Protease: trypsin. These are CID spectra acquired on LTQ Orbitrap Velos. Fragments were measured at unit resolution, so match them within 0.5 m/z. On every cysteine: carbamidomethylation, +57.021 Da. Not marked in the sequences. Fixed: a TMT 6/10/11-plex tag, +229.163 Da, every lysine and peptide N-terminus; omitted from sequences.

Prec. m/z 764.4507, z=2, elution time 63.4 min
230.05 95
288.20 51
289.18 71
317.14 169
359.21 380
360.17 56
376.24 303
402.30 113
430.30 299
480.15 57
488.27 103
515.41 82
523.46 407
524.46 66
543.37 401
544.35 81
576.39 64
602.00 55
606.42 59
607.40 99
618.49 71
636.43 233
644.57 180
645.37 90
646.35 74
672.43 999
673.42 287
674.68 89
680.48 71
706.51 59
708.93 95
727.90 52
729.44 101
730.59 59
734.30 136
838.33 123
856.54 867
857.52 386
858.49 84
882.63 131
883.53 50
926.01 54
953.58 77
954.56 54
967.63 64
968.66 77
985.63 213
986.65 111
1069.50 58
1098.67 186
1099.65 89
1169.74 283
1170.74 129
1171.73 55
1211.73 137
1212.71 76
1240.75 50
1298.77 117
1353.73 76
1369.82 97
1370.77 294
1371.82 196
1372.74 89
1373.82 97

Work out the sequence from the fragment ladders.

The precursor appears at m/z 764.4507 with charge 2+; its neutral mass is 1526.887 Da.

y ions read from the C-terminal end; the starting point is water plus a proton (19.018):
y2 288.20: +269.18 = possibly L/I + R (order not shown)
y3 359.21: +71.01 = A
y? 856.54: +497.33 = a gap (residues unknown)
y? 985.63: +129.09 = E
y? 1098.67: +113.04 = L/I
y? 1211.73: +113.06 = L/I
Delta mass, final y ion to intact peptide (MH+): 316.16 = S with the terminal +229.16

For the b series, read from the N-terminus and start from a proton (1.007):
b1 317.14: +316.13 = S with the terminal +229.16
b2 430.30: +113.16 = L/I
b3 543.37: +113.07 = L/I
b4 672.43: +129.06 = E
b6 882.63: +210.20 = possibly L/I + P (order not shown)
b7 953.58: +70.95 = A
b9 1169.74: +216.16 = possibly D + T, or E + S (order not shown)
b10 1240.75: +71.01 = A
b11 1353.73: +112.98 = L/I
MH+ minus water minus the last b ion: 156.15 = R

Result: SLLE[210.20]A[216.16]ALR, incomplete where a mass is shown. Leu and Ile weigh the same, so both are written L.

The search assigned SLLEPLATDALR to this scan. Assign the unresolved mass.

The gap of 210.20 is PL, calculated 210.137.
The gap of 216.16 is TD, calculated 216.075.
Calculated mass 1526.887 Da; observed 1526.887 Da.

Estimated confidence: 99%
Labelled peaks: y2 at 288.20, a1 at 289.18, b1 at 317.14, y3 at 359.21, y3 iso1 at 360.17, a2 at 402.30, b2 at 430.30, a3 at 515.41, b3 at 543.37, b3 iso1 at 544.35, y11++ at 606.42, b4 at 672.43, b4 iso1 at 673.42, y8 at 856.54, y8 iso1 at 857.52, b6 at 882.63, b6 iso1 at 883.53, b7 at 953.58, b7 iso1 at 954.56, y9-H2O at 967.63, y9-NH3 at 968.66, y9 at 985.63, y9 iso1 at 986.65, y10 at 1098.67, y10 iso1 at 1099.65, b9 at 1169.74, b9 iso1 at 1170.74, y11 at 1211.73, b10 at 1240.75, b11 at 1353.73